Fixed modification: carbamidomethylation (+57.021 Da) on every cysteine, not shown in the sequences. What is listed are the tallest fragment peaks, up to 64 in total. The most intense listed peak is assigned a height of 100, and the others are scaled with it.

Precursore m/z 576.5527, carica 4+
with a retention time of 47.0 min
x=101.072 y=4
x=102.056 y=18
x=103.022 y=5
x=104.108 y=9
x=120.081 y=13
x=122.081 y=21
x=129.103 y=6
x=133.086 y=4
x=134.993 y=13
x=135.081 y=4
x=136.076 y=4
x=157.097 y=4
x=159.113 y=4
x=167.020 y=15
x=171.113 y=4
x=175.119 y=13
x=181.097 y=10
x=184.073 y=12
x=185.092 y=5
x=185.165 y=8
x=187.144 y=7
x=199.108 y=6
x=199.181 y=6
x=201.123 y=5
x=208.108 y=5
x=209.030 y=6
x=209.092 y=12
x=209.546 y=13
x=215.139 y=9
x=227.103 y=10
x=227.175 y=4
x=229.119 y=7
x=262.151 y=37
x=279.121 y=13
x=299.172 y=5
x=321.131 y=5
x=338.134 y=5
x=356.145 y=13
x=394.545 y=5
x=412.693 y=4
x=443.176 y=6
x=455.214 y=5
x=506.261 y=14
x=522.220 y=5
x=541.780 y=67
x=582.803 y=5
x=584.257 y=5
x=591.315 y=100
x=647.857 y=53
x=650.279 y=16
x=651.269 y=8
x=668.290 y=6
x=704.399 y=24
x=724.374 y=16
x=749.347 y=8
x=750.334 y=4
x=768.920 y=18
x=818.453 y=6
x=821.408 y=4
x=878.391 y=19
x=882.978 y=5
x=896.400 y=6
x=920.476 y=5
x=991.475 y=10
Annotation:
a1: 101.072
imm E: 102.056
internal PS-28: 157.097
internal VA: 171.113
y1: 175.119
internal PS: 185.092
internal PE-28: 199.108
internal LL-28: 199.181
internal EV-28: 201.123
b2-18: 208.108
b2-17: 209.092
internal PE: 227.103
internal LL: 227.175
internal EV: 229.119
y2: 262.151
internal PEE-18: 338.134
internal PEE: 356.145
y10^3: 394.545
internal SPEE: 443.176
internal PEEV: 455.214
y8^2: 506.261
b5-17: 522.220
y9^2: 541.780
y10-17^2: 582.803
internal PEEVE: 584.257
y10^2: 591.315
y11^2: 647.857
b6-18: 650.279
b6-17: 651.269
b6: 668.290
y12^2: 704.399
y6: 724.374
b7-18: 749.347
b7-17: 750.334
y13^2: 768.920
y14^2: 818.453
b8-18: 878.391
y15^2: 882.978
b8: 896.400
b9-18: 991.475
Likeliest peptide: QPSPEEVELLVAMRPHVESR
Reliability: 99%
Modified residues: none
Calculated monoisotopic mass: 2302.1740 Da
Precursor error: +3.4 ppm
Cleavages seen: 11 of 19
Order not shown by the fragments: Q1-E5, M13-R14, P15-E18

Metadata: Organism of origin: Macrostomum lignano. The digestion used trypsin. The mass spectrometer used was Q Exactive, with HCD as the fragmentation method.